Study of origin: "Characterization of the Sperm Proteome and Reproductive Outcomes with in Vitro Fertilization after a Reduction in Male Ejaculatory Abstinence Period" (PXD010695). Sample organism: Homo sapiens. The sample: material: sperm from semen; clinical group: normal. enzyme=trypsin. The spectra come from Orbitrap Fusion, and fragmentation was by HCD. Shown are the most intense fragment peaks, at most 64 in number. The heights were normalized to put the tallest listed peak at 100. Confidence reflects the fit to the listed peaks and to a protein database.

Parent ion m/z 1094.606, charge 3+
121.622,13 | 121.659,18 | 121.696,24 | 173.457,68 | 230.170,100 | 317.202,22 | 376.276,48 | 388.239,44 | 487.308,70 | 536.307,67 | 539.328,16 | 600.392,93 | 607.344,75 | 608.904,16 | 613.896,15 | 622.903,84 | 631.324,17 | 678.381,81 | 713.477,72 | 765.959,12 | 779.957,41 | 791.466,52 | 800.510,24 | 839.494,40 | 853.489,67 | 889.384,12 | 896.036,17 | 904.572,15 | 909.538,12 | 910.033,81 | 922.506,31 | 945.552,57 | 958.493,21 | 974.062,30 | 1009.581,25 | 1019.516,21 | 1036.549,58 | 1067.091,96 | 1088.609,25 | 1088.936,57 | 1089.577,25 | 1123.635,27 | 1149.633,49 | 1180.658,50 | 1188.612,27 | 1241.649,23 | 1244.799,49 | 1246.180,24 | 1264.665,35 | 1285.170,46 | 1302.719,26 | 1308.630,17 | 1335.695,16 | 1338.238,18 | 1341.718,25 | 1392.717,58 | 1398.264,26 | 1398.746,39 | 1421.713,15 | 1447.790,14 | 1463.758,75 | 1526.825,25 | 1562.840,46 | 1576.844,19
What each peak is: 376.276 is y1 +K[+229.1629], 536.307 is y2 +C[+57.0215], 607.344 is y3 +A, 678.381 is y4 +A, 791.466 is y5 +L, 922.506 is y6 +M, 1036.549 is y7 +N, 1149.633 is y8 +I, 1264.665 is y9 +D, 1335.695 is y10 +A, 1392.717 is y11 +G, 1463.758 is y12 +A, 1576.844 is y13 +I, 1019.516 is y17++, 1241.649 is y19++ +SK[+229.1629], 1285.170 is y20++ +S, 1341.718 is y21++ +I, 1398.264 is y22++ +L, 1447.790 is y23++ +V, 317.202 is b1 +[+229.1629]-S, 388.239 is b2 +A, 487.308 is b3 +V, 600.392 is b4 +L, 713.477 is b5 +I, 800.510 is b6 +S, 1244.799 is b8 +SK[+229.1629], 622.903 is b8++, 779.957 is b11++ +PGC[+57.0215], 853.489 is b12++ +F, 910.033 is b13++ +I, 945.552 is b14++ +A, 974.062 is b15++ +G, 1009.581 is b16++ +A, 1067.091 is b17++ +D, 1123.635 is b18++ +I, 1180.658 is b19++ +N, 1246.180 is b20++ +M, 1302.719 is b21++ +L, 1338.238 is b22++ +A, 613.896 is b8-H2O++, 1088.609 is p-H2O+++, 1088.936 is p-NH3+++, 230.170 is whole tag
ID: [+229.1629]-SAVLISSK[+229.1629]PGC[+57.0215]FIAGADINMLAAC[+57.0215]K[+229.1629] (0.99)
Modifications: a TMT 6/10/11-plex tag on the N-terminus, a TMT 6/10/11-plex tag on K8, carbamidomethylation on C11, carbamidomethylation on C24 and a TMT 6/10/11-plex tag on K25
Theoretical neutral mass: 3280.7954 Da
Share of listed intensity explained: 80%
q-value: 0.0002
Protein: Trifunctional enzyme subunit alpha, mitochondrial (HADHA, P40939)
Protein positions: 87-111
Neutral mass: 3280.796 Da
Stretches of unproven order: S7-K8, P9-C11